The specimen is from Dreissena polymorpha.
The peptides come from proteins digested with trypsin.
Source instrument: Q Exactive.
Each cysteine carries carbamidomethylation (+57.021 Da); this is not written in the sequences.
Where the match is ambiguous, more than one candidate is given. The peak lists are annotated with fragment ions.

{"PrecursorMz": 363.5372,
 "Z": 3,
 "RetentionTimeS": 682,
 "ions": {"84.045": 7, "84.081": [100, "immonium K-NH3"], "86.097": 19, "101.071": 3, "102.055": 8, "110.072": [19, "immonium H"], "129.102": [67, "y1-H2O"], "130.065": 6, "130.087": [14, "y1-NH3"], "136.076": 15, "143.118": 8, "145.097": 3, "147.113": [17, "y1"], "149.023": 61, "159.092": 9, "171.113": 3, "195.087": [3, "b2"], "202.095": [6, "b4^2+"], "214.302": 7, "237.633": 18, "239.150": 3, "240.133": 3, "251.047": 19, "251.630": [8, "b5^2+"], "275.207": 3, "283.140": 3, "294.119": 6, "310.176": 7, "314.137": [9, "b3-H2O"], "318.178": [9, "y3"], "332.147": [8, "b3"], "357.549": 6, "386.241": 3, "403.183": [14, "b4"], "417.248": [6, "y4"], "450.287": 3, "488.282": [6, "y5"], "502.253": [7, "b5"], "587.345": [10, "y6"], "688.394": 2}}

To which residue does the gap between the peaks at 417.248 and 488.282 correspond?
The separation is 71.034, consistent with alanine (A) at residue mass 71.037.

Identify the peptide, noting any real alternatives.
{"HGHAVVAVGNK": "99%"}

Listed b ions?
b2, b3, b4 and b5.

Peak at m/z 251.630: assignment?
m/z 251.630 is b5^2+: the first 5 residues (HGHAV), charge 2+.